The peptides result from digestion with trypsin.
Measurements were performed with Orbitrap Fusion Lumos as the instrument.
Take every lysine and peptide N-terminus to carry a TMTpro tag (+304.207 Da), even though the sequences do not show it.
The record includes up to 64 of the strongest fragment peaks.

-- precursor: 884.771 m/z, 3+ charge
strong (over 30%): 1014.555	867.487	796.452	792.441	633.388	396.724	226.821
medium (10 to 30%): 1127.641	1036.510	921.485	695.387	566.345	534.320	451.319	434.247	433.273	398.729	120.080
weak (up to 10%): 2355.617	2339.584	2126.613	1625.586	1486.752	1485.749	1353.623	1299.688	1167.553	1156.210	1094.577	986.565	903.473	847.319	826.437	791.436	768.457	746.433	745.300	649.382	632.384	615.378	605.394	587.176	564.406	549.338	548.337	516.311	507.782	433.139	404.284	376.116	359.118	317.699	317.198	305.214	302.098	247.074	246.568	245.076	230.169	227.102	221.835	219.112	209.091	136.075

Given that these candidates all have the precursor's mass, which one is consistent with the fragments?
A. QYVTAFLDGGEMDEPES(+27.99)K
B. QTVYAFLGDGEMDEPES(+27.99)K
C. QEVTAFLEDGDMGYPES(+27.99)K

QTVYAFLGDGEMDEPES(+27.99)K (B). Matching the b and y ions to the spectrum gives 16 for A, 18 for B and 6 for C.

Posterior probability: 90%
Ion assignments: 120.080 -> F immonium, 136.075 -> Y immonium, 209.091 -> EP-H2O internal, 219.112 -> AF internal, 227.102 -> EP internal, 245.076 -> DE internal, 247.074 -> MD internal, 302.098 -> DGE internal, 305.214 -> cleaved tag, 359.118 -> GDGE internal, 376.116 -> EMD internal, 396.724 -> y4(2+), 433.139 -> DGEM internal, 433.273 -> b1, 451.319 -> y1, 516.311 -> b2-H2O, 534.320 -> b2, 548.337 -> y2-H2O, 566.345 -> y2, 605.394 -> a3, 615.378 -> b3-H2O, 633.388 -> b3, 695.387 -> y3, 768.457 -> a4, 792.441 -> y4, 796.452 -> b4, 867.487 -> b5, 903.473 -> y5-H2O, 921.485 -> y5, 986.565 -> a6, 1014.555 -> b6, 1036.510 -> y6, 1127.641 -> b7, 1167.553 -> y7, 1299.688 -> b9, 1353.623 -> y9, 1485.749 -> b11, 1486.752 -> b11 isotope